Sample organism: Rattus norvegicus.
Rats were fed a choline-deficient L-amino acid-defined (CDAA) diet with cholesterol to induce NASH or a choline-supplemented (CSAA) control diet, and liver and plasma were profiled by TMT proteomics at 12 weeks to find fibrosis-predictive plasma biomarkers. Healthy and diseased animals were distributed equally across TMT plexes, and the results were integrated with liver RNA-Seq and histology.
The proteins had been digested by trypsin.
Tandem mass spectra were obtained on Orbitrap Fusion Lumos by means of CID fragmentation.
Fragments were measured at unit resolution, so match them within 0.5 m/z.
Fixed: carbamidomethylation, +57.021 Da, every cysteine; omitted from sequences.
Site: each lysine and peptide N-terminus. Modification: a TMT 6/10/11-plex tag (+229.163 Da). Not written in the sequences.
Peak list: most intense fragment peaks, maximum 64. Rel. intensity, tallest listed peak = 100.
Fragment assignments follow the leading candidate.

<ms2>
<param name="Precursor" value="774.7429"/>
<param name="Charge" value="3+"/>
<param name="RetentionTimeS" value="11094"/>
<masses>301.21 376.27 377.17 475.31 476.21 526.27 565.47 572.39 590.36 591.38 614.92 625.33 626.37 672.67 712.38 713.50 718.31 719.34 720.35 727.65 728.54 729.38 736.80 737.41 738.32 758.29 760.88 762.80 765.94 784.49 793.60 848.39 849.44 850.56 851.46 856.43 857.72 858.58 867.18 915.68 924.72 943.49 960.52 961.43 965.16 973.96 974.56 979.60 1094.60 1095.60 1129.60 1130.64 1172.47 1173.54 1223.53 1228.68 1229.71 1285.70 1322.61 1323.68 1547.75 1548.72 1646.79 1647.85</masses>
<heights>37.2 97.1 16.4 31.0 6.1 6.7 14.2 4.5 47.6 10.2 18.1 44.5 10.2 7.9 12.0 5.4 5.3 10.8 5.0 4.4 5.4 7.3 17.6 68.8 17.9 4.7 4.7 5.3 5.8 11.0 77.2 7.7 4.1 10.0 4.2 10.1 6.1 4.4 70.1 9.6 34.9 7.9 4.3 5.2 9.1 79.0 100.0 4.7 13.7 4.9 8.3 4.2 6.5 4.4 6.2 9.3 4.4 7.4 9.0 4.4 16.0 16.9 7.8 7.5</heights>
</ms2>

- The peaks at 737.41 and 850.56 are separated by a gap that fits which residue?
  It works out to 113.15, which fits leucine or isoleucine (L/I) (residue mass 113.08).

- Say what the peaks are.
  376.27 y1, 475.31 y2, 590.36 y3, 737.41 y4, 850.56 y5, 979.60 y6, 1094.60 y7, 1322.61 y9, 301.21 b1, 526.27 b4, 625.33 b5, 712.38 b6, 856.43 b8, 943.49 b9, 1129.60 b11, 565.47 b11^2+, 1228.68 b12, 614.92 b12^2+, 736.80 b14^2+, 793.60 b15^2+, 867.18 b16^2+, 924.72 b17^2+, 973.96 b18^2+, 572.39 y3-18, 719.34 y4-18, 961.43 y6-18, 784.49 b15-18^2+, 915.68 b17-18^2+, 965.16 b18-18^2+, 377.17 y1 iso1, 476.21 y2 iso1, 591.38 y3 iso1, 626.37 b5 iso1, 713.50 b6 iso1, 738.32 y4 iso1, 851.46 y5 iso1, 1095.60 y7 iso1, 1130.64 b11 iso1, 1229.71 b12 iso1, 1323.68 y9 iso1

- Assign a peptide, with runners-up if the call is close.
  APGAVSGSSGEVDELFDVK
Probability: 99%

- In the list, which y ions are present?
  y1, y2, y3, y4, y5, y6, y7 and y9.

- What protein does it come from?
  Coatomer subunit epsilon (Cope, A6KA59), residues 5 to 23; the same sequence is also encoded elsewhere (other genes: 1).

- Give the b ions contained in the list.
  b1, b4, b5, b6, b8, b9, b11, b12, b14, b15, b16, b17 and b18.

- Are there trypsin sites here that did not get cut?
  No site was missed.